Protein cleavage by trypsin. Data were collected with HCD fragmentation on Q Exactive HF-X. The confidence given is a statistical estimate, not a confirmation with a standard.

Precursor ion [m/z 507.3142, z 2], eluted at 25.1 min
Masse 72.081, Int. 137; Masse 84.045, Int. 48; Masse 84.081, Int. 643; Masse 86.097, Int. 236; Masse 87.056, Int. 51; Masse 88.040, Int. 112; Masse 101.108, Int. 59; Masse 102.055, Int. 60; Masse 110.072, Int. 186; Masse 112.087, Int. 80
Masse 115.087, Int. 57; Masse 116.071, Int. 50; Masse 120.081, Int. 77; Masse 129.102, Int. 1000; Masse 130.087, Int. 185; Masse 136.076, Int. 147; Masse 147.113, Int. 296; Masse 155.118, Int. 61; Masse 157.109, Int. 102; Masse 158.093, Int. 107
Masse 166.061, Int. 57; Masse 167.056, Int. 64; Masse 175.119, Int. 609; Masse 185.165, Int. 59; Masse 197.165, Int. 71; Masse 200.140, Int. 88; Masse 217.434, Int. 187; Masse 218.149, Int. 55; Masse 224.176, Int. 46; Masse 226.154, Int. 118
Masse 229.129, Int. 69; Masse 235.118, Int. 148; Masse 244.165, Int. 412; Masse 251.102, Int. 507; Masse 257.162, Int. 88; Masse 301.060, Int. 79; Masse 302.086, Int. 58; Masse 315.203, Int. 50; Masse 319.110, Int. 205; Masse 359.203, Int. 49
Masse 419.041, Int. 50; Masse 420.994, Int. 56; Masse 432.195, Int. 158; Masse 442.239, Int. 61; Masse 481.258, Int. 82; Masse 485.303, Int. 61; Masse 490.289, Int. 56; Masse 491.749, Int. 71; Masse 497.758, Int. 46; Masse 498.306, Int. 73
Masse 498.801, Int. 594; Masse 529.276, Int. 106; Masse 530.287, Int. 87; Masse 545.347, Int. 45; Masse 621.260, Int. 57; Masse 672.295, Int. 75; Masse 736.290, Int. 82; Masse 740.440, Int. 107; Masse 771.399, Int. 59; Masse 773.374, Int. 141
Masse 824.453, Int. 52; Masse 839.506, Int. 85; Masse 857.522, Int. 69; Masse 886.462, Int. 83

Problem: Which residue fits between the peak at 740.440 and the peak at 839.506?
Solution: A residue mass of 99.068, that of valine (V), matches the observed gap of 99.066.

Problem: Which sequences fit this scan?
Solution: RNVVVTAVR - near certain

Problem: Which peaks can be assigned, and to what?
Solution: 72.081 -> immonium V, 87.056 -> immonium N, 112.087 -> immonium R-NH3, 157.109 -> y1-H2O, 158.093 -> y1-NH3, 175.119 -> y1, 257.162 -> y2-NH3, 498.306 -> precursor-H2O²⁺, 498.801 -> precursor-NH3²⁺, 545.347 -> y5, 740.440 -> b7, 839.506 -> b8, 857.522 -> y8
Further peaks fit a co-eluting peptide: KLNESQAPK [z=2] - 147.113 -> y1, 244.165 -> y2, 315.203 -> y3, 771.399 -> b7, 773.374 -> y7, 886.462 -> y8